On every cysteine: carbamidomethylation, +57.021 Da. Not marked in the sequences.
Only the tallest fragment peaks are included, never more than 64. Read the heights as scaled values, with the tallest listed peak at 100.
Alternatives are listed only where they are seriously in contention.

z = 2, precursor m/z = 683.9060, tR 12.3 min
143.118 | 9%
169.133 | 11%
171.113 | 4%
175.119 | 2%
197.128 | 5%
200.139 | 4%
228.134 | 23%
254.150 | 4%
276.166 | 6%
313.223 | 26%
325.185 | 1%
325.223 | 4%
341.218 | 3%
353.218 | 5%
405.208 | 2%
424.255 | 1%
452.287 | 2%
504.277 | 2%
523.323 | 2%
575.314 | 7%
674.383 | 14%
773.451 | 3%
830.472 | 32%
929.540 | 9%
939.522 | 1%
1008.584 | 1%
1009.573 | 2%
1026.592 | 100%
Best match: LGGIPVGVVAVETR
Conf.: 99%
Mods: none | Molecular formula: C61H107N17O18 | Calculated mass: 1365.7980 Da | Intensity explained: 98% | Bonds covered: 12 of 13 | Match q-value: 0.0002 | Order taken from the database: L1-G2
Identified fragments: 143.118 a2; 169.133 int. PV-CO; 171.113 b2; 175.119 y1; 197.128 int. PV; 200.139 a3; 228.134 b3; 254.150 int. PVG; 276.166 y2; 313.223 a4; 325.185 int. GGIP; 341.218 b4; 353.218 int. PVGV; 405.208 y3; 452.287 int. PVGVV; 504.277 y4; 523.323 int. PVGVVA; 575.314 y5; 674.383 y6; 773.451 y7; 830.472 y8; 929.540 y9; 1008.584 y10-H2O; 1009.573 y10-NH3; 1026.592 y10

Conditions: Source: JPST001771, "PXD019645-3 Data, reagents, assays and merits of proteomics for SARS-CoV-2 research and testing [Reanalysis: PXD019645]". The study provides deep proteomes of cell line models used in SARS-CoV-2 research (Calu-3, Caco-2, ACE2-transfected A549, Vero E6) and follows proteome changes upon SARS-CoV-2 infection of Vero E6 cells. It also builds spectral libraries for DIA and PRM assays of viral proteins. The sample: material: cells. Protease used: trypsin. Instrument | Orbitrap Fusion Lumos.